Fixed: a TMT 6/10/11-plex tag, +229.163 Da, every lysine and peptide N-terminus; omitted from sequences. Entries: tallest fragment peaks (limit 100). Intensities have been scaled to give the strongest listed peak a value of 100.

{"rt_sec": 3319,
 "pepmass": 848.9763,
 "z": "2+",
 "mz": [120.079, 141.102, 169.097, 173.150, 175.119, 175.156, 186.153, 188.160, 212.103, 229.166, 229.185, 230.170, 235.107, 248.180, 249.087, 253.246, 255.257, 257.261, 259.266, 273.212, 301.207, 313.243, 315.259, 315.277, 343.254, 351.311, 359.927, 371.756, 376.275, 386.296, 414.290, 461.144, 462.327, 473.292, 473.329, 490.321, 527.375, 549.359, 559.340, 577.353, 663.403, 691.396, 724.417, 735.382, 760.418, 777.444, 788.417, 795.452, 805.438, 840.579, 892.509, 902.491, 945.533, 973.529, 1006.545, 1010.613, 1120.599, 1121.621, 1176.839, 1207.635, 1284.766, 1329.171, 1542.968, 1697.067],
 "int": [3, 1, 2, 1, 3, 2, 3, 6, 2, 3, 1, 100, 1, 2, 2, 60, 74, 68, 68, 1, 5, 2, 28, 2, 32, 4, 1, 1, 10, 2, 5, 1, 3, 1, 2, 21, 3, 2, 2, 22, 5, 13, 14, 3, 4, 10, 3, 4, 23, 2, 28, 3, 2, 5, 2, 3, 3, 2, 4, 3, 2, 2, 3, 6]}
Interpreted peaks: y1+ +K 376.275; y4+ +FSN 724.417; y5+ +A 795.452; y6+ +P 892.509; y7+ +N 1006.545; b1+ +I 343.254; b2+ +F 490.321; b3+ +S 577.353; b4+ +N 691.396; b5+ +N 805.438; b6+ +P 902.491; b7+ +A 973.529; b8+ +F 1120.599; b9+ +S 1207.635; y2-NH3+ 473.292; y5-H2O+ 777.444; b3-H2O+ 559.340; b5-NH3+ 788.417; a1+ 315.259; a2+ 462.327; a3+ 549.359; a4+ 663.403; a7+ 945.533; immonium F 120.079; cleaved tag 230.170
Top candidate: IFSNNPAFSNK
Match confidence: very strong
Modifications: only the fixed ones; Formula: C72[13C]8H123N17[15N]2O21; Precursor error: +1.8 ppm; Taxon: Pisum sativum; Measured neutral mass: 1695.938 Da; Termini: one end was not made by the enzyme; Order taken from the database: none

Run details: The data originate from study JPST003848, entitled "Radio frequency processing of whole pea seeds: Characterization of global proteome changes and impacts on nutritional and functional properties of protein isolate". Taxonomy: Lathyrus oleraceus subsp. oleraceus. The sample: material: seed protein isolate. Proteolysis: trypsin. What were the spectra measured on? Q Exactive.